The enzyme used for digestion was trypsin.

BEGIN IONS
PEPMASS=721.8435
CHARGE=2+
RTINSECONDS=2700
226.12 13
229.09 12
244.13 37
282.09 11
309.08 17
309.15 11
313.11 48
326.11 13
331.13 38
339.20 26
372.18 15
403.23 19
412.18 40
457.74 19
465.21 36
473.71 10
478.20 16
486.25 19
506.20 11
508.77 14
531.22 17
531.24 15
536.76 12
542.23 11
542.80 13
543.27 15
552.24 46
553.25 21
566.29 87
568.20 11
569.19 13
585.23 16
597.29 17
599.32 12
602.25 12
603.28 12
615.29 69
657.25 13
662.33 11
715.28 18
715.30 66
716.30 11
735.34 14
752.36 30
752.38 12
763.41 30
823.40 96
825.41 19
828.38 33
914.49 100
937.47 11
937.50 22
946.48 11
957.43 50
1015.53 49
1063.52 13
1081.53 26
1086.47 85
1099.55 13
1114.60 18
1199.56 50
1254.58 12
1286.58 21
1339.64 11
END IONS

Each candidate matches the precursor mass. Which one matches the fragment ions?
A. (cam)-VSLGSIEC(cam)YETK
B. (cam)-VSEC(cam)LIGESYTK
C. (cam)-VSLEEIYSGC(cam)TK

(cam)-VSLEEIYSGC(cam)TK, listed as C. In terms of matched b and y ions, the counts are 4 for A, 3 for B and 11 for C.

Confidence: very likely
Ions assigned:
226.12 b2-H2O
244.13 b2
339.20 b3-H2O
465.21 y4
486.25 b4
552.24 y5
597.29 b5-H2O
615.29 b5
715.30 y6
828.38 y7
957.43 y8
1086.47 y9
1199.56 y10
1286.58 y11